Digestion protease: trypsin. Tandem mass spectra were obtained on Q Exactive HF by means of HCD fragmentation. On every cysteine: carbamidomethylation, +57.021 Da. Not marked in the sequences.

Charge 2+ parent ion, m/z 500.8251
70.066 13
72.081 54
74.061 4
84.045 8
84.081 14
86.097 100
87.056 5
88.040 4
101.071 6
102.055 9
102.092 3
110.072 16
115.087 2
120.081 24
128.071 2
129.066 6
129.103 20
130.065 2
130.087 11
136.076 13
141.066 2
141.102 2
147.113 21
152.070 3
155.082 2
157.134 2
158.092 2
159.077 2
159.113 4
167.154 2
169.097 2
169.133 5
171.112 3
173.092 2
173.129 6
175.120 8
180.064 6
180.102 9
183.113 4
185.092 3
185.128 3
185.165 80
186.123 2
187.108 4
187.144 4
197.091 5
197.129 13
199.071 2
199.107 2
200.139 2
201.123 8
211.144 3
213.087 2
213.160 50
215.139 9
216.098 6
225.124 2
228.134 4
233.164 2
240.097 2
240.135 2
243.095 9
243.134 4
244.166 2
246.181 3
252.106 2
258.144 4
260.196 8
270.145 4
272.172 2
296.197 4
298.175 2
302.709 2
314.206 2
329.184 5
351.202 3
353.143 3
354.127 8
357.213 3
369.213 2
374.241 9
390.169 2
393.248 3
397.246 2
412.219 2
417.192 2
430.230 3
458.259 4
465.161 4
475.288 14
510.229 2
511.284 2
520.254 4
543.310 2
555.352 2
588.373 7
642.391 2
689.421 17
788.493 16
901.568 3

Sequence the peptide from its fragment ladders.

A precursor at m/z 500.8251 with charge 2+ means a neutral mass of 999.636 Da.

y series from the C-terminal end, starting value H2O + H+ (19.018):
y1 147.113: +128.095 = K
y2 260.196: +113.083 = L/I
y3 374.241: +114.045 = N
y4 475.288: +101.047 = T
y5 588.373: +113.085 = L/I
y6 689.421: +101.048 = T
y7 788.493: +99.072 = V
y8 901.568: +113.075 = L/I
Subtract the last y ion from the whole peptide (MH+): 99.07 = V

VLVTITNLK matches; calculated mass 999.633 Da. These steps cannot tell L from I.

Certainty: firm
Matched peaks:
imm. V 72.081
imm. T 74.061
imm. K-NH3 84.081
imm. L/I 86.097
imm. N 87.056
y(1)-H2O 129.103
y(1)-NH3 130.087
y(1) 147.113
VT-CO internal 173.129
VT-H2O internal 183.113
a(2) 185.165
TI-CO internal 187.144
TI-H2O internal 197.129
NL-CO internal 200.139
VT internal 201.123
b(2) 213.160
TI internal 215.139
TN internal 216.098
NL internal 228.134
y(2) 260.196
LVT-H2O internal 296.197
LVT internal 314.206
ITN internal 329.184
y(3)-NH3 357.213
y(3) 374.241
TITN internal 430.230
y(4)-NH3 458.259
y(4) 475.288
y(5) 588.373
y(6) 689.421
y(7) 788.493
y(8) 901.568